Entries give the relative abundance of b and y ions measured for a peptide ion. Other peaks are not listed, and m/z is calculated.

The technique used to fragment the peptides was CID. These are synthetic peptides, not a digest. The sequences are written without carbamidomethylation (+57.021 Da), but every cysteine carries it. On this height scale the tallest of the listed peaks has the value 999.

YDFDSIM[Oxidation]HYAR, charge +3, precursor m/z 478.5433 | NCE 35
175.119 [4] (y1)
205.113 [2] (y3 2+)
246.156 [4] (y2)
273.643 [4] (y4 2+)
279.098 [137] (b2)
347.160 [14] (y5 2+)
403.703 [20] (y6 2+)
409.219 [7] (y3)
426.166 [12] (b3)
447.219 [93] (y7 2+)
504.732 [130] (y8 2+)
513.205 [1] (b8 2+)
541.193 [12] (b4)
546.278 [56] (y4)
578.266 [999] (y9 2+)
628.225 [4] (b5)
630.255 [2] (b10 2+)
635.780 [193] (y10 2+)
693.314 [8] (y5)
741.309 [2] (b6)
806.398 [1] (y6)
888.344 [1] (b7)
893.430 [1] (y7)
1008.457 [1] (y8)
1025.403 [1] (b8)

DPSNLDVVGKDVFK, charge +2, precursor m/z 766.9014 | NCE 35
294.181 [12] (y2)
300.119 [3] (b3)
393.250 [21] (y3)
414.162 [6] (b4)
446.269 [1] (y8 2+)
503.782 [1] (y9 2+)
508.277 [23] (y4)
513.267 [2] (b10 2+)
527.246 [34] (b5)
560.324 [4] (y10 2+)
617.346 [21] (y11 2+)
620.314 [6] (b12 2+)
636.372 [11] (y5)
642.273 [20] (b6)
660.862 [49] (y12 2+)
693.393 [61] (y6)
693.849 [61] (b13 2+)
709.388 [999] (y13 2+)
741.341 [23] (b7)
792.461 [47] (y7)
840.410 [29] (b8)
891.530 [42] (y8)
897.431 [4] (b9)
1006.557 [61] (y9)
1025.526 [13] (b10)
1119.641 [24] (y10)
1140.553 [22] (b11)
1233.684 [11] (y11)
1239.622 [20] (b12)
1320.716 [6] (y12)
1386.690 [15] (b13)
1417.769 [1] (y13)

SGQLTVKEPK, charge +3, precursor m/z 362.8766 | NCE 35
145.061 [125] (b2)
147.113 [21] (y1)
187.108 [6] (y3 2+)
244.166 [495] (y2)
251.155 [15] (y4 2+)
273.119 [48] (b3)
300.689 [21] (y5 2+)
351.213 [248] (y6 2+)
357.711 [2] (b7 2+)
373.208 [14] (y3)
386.203 [28] (b4)
407.755 [220] (y7 2+)
422.232 [224] (b8 2+)
470.759 [18] (b9 2+)
471.785 [828] (y8 2+)
487.251 [34] (b5)
500.295 [999] (y9 2+)
586.320 [22] (b6)
600.372 [17] (y5)
701.419 [23] (y6)
714.414 [14] (b7)
814.503 [6] (y7)
843.457 [4] (b8)

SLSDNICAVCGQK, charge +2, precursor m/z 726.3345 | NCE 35
275.171 [22] (y2)
288.155 [18] (b3)
332.193 [101] (y3)
403.182 [42] (b4)
468.225 [32] (y8 2+)
492.223 [518] (y4)
517.225 [49] (b5)
525.247 [24] (y9 2+)
582.760 [25] (y10 2+)
591.292 [188] (y5)
626.276 [368] (y11 2+)
630.309 [310] (b6)
662.329 [213] (y6)
682.818 [83] (y12 2+)
790.340 [77] (b7)
822.360 [999] (y7)
861.377 [62] (b8)
935.444 [178] (y8)
960.445 [202] (b9)
1049.487 [123] (y9)
1120.476 [85] (b10)
1164.514 [107] (y10)
1177.498 [103] (b11)
1251.546 [64] (y11)
1305.556 [292] (b12)
1364.630 [2] (y12)

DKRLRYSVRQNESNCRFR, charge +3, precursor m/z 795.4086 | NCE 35
239.648 [2] (y3 2+)
244.129 [3] (b2)
257.161 [7] (b4 2+)
322.187 [98] (y2)
335.211 [2] (b5 2+)
376.685 [49] (y5 2+)
400.230 [21] (b3)
420.201 [15] (y6 2+)
460.259 [14] (b7 2+)
478.288 [49] (y3)
513.314 [390] (b4)
587.844 [82] (b9 2+)
605.773 [46] (y9 2+)
638.319 [160] (y4)
651.873 [265] (b10 2+)
669.415 [77] (b5)
708.895 [469] (b11 2+)
733.357 [142] (y11 2+)
773.416 [999] (b12 2+)
776.874 [108] (y12 2+)
816.932 [158] (b13 2+)
832.479 [81] (b6)
839.394 [319] (y6)
858.405 [146] (y13 2+)
873.953 [804] (b14 2+)
919.511 [41] (b7)
936.456 [75] (y14 2+)
953.969 [49] (b15 2+)
968.437 [147] (y7)
992.998 [200] (y15 2+)
1018.579 [30] (b8)
1032.019 [47] (b16 2+)
1071.048 [36] (y16 2+)
1082.480 [67] (y8)
1105.553 [473] (b17 2+)
1135.096 [4] (y17 2+)
1174.680 [33] (b9)
1210.538 [53] (y9)
1302.739 [10] (b10)
1416.782 [18] (b11)
1465.708 [2] (y11)

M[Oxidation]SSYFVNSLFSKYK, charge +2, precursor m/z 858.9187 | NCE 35
310.176 [174] (y2)
322.107 [61] (b3)
436.747 [15] (y7 2+)
438.271 [85] (y3)
485.170 [134] (b4)
525.303 [594] (y4)
543.303 [153] (y9 2+)
616.837 [99] (y10 2+)
632.238 [417] (b5)
672.372 [485] (y5)
698.369 [234] (y11 2+)
704.334 [126] (b12 2+)
731.307 [291] (b6)
741.885 [502] (y12 2+)
785.401 [488] (y13 2+)
785.456 [488] (y6)
785.866 [488] (b13 2+)
845.350 [205] (b7)
872.488 [337] (y7)
932.382 [102] (b8)
986.531 [999] (y8)
1045.466 [56] (b9)
1085.599 [860] (y9)
1192.534 [89] (b10)
1232.667 [873] (y10)
1279.566 [39] (b11)
1395.731 [293] (y11)
1407.661 [41] (b12)
1482.763 [222] (y12)
1569.795 [84] (y13)
1570.725 [152] (b13)

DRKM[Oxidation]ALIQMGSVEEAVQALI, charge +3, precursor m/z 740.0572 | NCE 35
245.186 [21] (y2)
272.135 [3] (b2)
274.136 [2] (b4 2+)
309.655 [2] (b5 2+)
316.223 [8] (y3)
366.197 [3] (b6 2+)
400.230 [5] (b3)
422.739 [10] (b7 2+)
444.282 [20] (y4)
486.768 [10] (b8 2+)
543.350 [5] (y5)
547.266 [8] (b4)
552.289 [24] (b9 2+)
614.387 [20] (y6)
618.303 [16] (b5)
624.315 [17] (b11 2+)
731.387 [124] (b6)
743.430 [1] (y7)
802.892 [56] (b14 2+)
838.411 [77] (b15 2+)
844.471 [12] (b7)
872.472 [15] (y8)
887.945 [175] (b16 2+)
951.974 [197] (b17 2+)
971.541 [7] (y9)
972.530 [7] (b8)
987.493 [999] (b18 2+)
1044.035 [290] (b19 2+)
1058.573 [3] (y10)
1103.570 [5] (b9)
1115.594 [2] (y11)
1160.591 [2] (b10)
1246.635 [3] (y12)
1247.624 [1] (b11)
1346.692 [1] (b12)
1374.693 [4] (y13)
1487.777 [1] (y14)